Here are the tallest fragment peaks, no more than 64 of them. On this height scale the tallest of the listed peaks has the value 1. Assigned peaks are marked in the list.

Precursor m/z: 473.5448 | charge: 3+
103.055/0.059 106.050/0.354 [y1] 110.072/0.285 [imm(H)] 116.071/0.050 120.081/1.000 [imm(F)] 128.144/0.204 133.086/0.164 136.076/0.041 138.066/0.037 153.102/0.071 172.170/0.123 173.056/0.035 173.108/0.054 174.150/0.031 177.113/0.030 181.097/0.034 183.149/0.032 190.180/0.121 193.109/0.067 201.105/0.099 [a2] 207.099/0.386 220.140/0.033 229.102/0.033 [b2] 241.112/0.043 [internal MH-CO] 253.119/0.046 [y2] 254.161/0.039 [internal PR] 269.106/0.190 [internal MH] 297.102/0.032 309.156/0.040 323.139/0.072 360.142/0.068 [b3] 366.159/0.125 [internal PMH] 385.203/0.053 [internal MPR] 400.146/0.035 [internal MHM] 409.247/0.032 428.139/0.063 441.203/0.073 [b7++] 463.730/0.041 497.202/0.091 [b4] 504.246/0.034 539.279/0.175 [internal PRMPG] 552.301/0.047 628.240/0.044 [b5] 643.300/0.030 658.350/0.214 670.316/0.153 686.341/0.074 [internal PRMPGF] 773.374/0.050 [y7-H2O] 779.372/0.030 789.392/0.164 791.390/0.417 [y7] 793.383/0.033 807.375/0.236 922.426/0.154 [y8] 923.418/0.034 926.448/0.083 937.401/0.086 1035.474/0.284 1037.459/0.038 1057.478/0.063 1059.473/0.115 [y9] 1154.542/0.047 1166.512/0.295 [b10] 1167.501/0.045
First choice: MPMHMPRMPGFS
How sure: near certain, 99%
Formula: C61H95N17O14S4
Precursor mass error: -0.1 ppm
Share of listed intensity explained: 53%
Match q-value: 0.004
Species: Homo sapiens
Observed mass: 1417.613 Da

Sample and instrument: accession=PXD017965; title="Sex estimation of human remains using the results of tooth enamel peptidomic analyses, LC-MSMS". The sample originates from Homo sapiens. Sample details: material: tooth enamel (archaeological remains). Prep note: protease digestion skipped. Spectra from Q Exactive.